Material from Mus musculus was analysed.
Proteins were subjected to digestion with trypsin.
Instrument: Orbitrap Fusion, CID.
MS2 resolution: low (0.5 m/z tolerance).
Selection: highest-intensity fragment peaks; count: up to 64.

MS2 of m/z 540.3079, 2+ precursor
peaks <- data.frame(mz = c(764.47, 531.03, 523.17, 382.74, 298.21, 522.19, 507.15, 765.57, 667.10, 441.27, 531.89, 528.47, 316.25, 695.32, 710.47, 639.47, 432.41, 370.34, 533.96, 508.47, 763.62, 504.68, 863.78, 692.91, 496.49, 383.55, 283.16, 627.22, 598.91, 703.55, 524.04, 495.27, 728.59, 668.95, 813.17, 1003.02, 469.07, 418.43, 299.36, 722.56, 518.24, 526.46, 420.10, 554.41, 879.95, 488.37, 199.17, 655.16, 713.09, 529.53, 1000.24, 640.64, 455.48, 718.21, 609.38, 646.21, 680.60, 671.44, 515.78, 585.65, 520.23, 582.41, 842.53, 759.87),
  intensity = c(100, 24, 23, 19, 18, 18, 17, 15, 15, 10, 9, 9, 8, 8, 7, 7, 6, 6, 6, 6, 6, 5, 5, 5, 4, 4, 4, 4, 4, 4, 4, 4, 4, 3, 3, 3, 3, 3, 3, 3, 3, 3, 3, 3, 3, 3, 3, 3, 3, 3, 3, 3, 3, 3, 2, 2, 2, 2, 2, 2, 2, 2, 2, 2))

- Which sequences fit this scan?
  #1 DTVPLLAGGAR(+10)	firm

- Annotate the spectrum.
  370.34 = y4 | 441.27 = y5 | 554.41 = y6 | 764.47 = y8 | 382.74 = y8²⁺ | 316.25 = b3 | 526.46 = b5 | 639.47 = b6 | 710.47 = b7 | 199.17 = b2-H2O | 298.21 = b3-H2O | 508.47 = b5-H2O | 531.03 = precursor-H2O²⁺ | 640.64 = b6+i | 765.57 = y8+i